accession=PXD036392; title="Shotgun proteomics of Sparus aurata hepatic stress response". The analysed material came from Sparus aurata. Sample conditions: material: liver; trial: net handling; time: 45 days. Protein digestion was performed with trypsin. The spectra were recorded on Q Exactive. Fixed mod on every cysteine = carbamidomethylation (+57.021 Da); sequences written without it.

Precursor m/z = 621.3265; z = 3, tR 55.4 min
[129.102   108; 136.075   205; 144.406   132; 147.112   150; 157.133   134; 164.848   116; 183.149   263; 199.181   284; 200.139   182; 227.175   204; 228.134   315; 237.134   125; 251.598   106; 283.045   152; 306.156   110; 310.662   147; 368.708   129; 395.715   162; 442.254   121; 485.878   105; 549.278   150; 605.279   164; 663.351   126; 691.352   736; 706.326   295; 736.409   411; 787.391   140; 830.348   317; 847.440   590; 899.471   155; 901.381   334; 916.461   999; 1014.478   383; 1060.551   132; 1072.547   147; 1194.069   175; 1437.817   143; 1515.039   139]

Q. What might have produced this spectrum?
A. HVSPAGAAVGVPLTEEEAK
Assignment confidence: near certain, 99%

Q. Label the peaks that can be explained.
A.
129.102	y1-H2O
147.112	y1
200.139	y2-H2O
228.134	internal AVG
237.134	b2
306.156	b3-H2O
310.662	b7^2
395.715	b9^2
549.278	b6
605.279	y5
691.352	b8
706.326	y6
847.440	b10
916.461	y8
1072.547	y10

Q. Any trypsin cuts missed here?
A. None.